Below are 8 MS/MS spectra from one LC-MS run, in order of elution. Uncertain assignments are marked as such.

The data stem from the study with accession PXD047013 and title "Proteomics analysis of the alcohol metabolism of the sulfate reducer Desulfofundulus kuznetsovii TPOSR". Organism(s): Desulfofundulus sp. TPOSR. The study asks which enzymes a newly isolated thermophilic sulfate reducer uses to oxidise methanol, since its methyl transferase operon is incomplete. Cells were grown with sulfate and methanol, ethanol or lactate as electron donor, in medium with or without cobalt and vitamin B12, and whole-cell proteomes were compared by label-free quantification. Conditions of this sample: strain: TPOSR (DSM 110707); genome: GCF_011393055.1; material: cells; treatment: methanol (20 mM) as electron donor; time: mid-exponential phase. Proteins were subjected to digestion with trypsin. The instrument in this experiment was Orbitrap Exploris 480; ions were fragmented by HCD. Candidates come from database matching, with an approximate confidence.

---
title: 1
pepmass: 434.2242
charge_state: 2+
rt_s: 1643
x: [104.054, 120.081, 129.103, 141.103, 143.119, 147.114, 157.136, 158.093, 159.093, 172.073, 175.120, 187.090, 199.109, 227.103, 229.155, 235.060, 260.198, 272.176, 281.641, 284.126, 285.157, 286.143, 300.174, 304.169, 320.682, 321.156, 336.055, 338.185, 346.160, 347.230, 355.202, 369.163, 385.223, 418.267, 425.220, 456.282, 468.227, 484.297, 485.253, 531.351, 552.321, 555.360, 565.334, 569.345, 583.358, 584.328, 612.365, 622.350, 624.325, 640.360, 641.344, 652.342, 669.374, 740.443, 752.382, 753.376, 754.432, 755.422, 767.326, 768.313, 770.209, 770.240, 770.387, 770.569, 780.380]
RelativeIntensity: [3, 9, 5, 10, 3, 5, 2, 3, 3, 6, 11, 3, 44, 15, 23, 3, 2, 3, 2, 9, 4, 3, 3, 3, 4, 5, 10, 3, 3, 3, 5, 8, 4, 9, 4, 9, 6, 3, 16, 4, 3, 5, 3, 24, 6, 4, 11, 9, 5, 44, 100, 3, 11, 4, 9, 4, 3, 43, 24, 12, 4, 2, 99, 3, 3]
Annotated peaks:
y5: 641.344
y6: 770.387
a2: 199.109
y3: 485.253
b2: 227.103
y1: 175.120
F immonium: 120.081
y6-H2O: 752.382
b3: 284.126
y3-NH3: 468.227
y2-NH3: 321.156
y5-NH3: 624.325
y4: 584.328
precursor-H2O++: 425.220
y1-NH3: 158.093
y2: 338.185
GVF internal: 304.169
EGV internal: 286.143
Suggested sequence: PEGVFYR
Confidence: 99%

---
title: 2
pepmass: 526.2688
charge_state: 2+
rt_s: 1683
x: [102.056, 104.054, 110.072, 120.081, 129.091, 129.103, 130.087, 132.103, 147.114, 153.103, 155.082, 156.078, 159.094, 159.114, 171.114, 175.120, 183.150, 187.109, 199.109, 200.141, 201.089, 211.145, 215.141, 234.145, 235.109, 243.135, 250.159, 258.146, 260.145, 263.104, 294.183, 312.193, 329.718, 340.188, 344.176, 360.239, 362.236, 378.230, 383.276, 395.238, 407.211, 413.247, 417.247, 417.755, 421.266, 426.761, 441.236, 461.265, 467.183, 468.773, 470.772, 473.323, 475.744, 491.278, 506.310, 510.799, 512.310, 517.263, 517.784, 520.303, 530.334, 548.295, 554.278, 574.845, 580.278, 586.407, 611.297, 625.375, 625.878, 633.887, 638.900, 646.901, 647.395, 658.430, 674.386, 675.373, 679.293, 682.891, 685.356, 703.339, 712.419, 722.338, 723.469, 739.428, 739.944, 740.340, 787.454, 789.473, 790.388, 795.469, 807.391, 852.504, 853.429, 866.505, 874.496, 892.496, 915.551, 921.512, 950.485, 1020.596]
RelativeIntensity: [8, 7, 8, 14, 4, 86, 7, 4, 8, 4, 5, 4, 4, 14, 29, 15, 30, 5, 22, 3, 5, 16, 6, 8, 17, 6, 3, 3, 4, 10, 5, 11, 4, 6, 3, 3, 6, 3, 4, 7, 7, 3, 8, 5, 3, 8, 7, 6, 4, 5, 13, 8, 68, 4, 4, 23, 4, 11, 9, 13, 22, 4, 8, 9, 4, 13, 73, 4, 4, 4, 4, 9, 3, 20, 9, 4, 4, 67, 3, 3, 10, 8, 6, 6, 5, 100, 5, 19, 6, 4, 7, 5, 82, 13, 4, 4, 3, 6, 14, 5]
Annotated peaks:
y6: 740.340
y7: 853.429
y5: 611.297
y8++: 475.744
a2: 171.114
b2: 199.109
y1: 175.120
F immonium: 120.081
y8: 950.485
b3: 312.193
precursor-H2O++: 517.263
y6-H2O: 722.338
y4: 554.278
E immonium: 102.056
y3: 407.211
b4: 441.236
M immonium: 104.054
PLE internal: 340.188
b3-H2O: 294.183
Suggested sequence: TPLEGFMTR
Confidence: 99%

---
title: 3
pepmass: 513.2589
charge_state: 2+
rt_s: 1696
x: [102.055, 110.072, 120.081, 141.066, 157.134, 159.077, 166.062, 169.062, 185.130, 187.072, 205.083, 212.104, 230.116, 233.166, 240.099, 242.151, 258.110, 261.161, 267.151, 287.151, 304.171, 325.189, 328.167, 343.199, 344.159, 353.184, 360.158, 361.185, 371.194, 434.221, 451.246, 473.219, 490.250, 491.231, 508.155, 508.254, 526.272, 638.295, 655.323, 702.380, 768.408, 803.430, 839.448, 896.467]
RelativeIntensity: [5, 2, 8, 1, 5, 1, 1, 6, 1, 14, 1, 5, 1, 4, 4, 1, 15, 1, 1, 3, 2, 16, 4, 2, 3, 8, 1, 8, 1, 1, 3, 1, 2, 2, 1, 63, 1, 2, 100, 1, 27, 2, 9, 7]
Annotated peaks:
y5: 655.323
y4: 508.254
y6: 768.408
b3: 258.110
b2: 187.072
y7: 839.448
y3: 361.185
F immonium: 120.081
b4-H2O: 353.184
y8: 896.467
b2-H2O: 169.062
AL-CO internal: 157.134
a1: 102.055
b3-H2O: 240.099
LF-CO internal: 233.166
y5++: 328.167
FFR internal: 451.246
y3-NH3: 344.159
b7-H2O: 803.430
y4-NH3: 491.231
y5-NH3: 638.295
a4: 343.199
a2: 159.077
b4: 371.194
a3: 230.116
GAL internal: 242.151
AL internal: 185.130
y2: 205.083
LF internal: 261.161
Suggested sequence: EGALFFRGE
Confidence: 99%

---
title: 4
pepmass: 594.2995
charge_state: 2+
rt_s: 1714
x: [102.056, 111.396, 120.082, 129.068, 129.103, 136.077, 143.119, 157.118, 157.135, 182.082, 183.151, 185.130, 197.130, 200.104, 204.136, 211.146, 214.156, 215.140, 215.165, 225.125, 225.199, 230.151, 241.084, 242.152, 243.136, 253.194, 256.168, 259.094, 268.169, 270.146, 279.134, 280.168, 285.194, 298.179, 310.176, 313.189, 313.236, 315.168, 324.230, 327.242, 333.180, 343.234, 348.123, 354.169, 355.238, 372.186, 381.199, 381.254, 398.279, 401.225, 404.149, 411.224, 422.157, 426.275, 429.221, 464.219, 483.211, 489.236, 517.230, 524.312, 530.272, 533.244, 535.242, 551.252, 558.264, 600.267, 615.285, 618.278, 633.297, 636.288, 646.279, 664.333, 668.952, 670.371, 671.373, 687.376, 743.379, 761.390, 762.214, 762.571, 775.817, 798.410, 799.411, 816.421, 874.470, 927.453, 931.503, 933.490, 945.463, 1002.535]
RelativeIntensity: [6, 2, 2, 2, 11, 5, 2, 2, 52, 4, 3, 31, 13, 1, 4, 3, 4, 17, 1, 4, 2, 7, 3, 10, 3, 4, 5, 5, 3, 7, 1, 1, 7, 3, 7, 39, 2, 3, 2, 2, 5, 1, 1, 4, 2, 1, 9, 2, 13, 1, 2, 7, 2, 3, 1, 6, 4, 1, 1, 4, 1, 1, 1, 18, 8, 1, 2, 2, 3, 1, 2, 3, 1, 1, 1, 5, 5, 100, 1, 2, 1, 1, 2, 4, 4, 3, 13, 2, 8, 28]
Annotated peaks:
a2: 215.140
y7: 945.463
y2: 310.176
y3: 411.224
a1: 102.056
y5: 687.376
Y immonium: 136.077
b2-H2O: 225.125
b4-H2O: 483.211
y1: 182.082
b3-H2O: 354.169
y6: 816.421
y4: 524.312
y7-H2O: 927.453
b2: 243.136
b5-H2O: 646.279
y6-H2O: 798.410
Suggested sequence: EIEEYLTKY
Confidence: 50%
Other possibilities: ELEEYLTKY, probability 50%

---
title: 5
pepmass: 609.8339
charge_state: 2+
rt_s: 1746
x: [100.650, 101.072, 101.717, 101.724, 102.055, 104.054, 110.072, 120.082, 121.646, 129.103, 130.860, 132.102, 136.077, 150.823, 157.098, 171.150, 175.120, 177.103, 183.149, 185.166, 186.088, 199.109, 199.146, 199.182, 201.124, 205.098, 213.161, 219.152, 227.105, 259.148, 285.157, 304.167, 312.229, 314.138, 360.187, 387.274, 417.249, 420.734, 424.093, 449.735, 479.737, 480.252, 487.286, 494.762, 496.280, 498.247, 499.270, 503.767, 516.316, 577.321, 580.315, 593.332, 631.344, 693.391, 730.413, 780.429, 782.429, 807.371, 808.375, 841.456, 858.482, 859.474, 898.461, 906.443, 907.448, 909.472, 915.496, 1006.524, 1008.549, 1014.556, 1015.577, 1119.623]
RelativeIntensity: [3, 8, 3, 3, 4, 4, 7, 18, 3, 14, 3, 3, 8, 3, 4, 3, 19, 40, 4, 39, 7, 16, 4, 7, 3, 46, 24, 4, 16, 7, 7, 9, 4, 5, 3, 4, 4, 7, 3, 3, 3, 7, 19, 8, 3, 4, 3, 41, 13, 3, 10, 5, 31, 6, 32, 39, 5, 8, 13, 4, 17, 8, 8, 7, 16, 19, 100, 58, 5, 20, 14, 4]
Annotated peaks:
y8: 915.496
b2: 205.098
a2: 177.103
IV-CO internal: 185.166
y6: 730.413
y5: 631.344
IV internal: 213.161
y9: 1014.556
y1: 175.120
F immonium: 120.082
VG-CO internal: 129.103
y4: 516.316
b3: 304.167
y8-NH3: 898.461
Q immonium: 101.072
VGQ internal: 285.157
y7-H2O++: 420.734
GQ internal: 186.088
y3: 387.274
VG internal: 157.098
E immonium: 102.055
y9-NH3++: 499.270
y8-NH3++: 449.735
Suggested sequence: GFVGQVDEIVR
Confidence: 99%

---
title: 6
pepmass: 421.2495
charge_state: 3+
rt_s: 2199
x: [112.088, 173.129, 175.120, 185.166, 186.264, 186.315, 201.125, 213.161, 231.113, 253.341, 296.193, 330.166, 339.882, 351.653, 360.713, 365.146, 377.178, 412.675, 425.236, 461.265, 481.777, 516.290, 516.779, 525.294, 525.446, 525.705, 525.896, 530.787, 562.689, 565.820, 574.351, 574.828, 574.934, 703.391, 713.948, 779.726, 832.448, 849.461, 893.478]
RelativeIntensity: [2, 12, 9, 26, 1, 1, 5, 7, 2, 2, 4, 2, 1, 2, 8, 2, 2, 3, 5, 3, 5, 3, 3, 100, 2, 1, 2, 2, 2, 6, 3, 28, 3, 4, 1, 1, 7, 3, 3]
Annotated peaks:
y8++: 525.294
y9++: 574.828
a2: 185.166
SL-CO internal: 173.129
y1: 175.120
y5++: 360.713
b2: 213.161
y9-H2O++: 565.820
y7++: 481.777
SL internal: 201.125
y6++: 425.236
y5-NH3: 703.391
y4++: 296.193
y3-NH3: 461.265
y4-NH3: 574.351
y8-H2O++: 516.290
y8-NH3++: 516.779
y6: 849.461
R-NH3 immonium: 112.088
SLE internal: 330.166
Suggested sequence: LVSLEELFRR
Confidence: 99%

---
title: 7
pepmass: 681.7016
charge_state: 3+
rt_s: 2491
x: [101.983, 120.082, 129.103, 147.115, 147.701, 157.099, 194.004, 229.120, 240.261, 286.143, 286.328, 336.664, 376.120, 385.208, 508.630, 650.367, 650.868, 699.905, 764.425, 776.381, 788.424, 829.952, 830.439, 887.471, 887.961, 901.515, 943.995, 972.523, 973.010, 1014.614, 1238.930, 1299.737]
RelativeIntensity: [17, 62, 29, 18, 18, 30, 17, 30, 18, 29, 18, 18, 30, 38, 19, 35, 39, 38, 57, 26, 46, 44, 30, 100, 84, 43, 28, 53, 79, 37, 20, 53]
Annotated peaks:
y16++: 887.471
y14++: 764.425
y12: 1299.737
y18++: 972.523
y7: 788.424
y15++: 829.952
y8: 901.515
y12++ isotope: 650.868
y13++: 699.905
b4: 385.208
y9: 1014.614
y12++: 650.367
DME internal: 376.120
ID internal: 229.120
b2: 157.099
a2: 129.103
GID internal: 286.143
y17++: 943.995
y1: 147.115
Suggested sequence: VGIDMEVGEVLLADRLGEK
Confidence: 99%

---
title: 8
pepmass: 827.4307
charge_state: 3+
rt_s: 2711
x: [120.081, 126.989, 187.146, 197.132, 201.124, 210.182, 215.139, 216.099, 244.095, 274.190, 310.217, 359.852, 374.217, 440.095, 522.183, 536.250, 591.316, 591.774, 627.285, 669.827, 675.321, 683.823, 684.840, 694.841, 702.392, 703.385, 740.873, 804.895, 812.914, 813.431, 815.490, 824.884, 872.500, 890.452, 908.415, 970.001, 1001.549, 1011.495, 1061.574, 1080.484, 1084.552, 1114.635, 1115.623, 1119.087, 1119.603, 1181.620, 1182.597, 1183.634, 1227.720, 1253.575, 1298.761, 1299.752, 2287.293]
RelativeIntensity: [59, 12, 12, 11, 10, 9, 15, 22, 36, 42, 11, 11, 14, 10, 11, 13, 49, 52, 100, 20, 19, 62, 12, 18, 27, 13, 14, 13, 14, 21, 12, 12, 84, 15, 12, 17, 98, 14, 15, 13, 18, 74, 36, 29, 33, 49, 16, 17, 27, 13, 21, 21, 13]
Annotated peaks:
b11++: 627.285
y9: 1001.549
y8: 872.500
y10: 1114.635
b12++: 683.823
b10++: 591.774
b2: 244.095
y20++: 1119.087
y11: 1227.720
y6: 702.392
a2: 216.099
y12: 1298.761
b12-NH3++: 675.321
y21++: 1183.634
TL internal: 215.139
y19++: 1061.574
y3: 374.217
b14++: 804.895
b11: 1253.575
y7: 815.490
b15-NH3++: 824.884
TL-CO internal: 187.146
TL-H2O internal: 197.132
Suggested sequence: NEDGLEKMHQAIIEGLNTLAQR
Confidence: 90%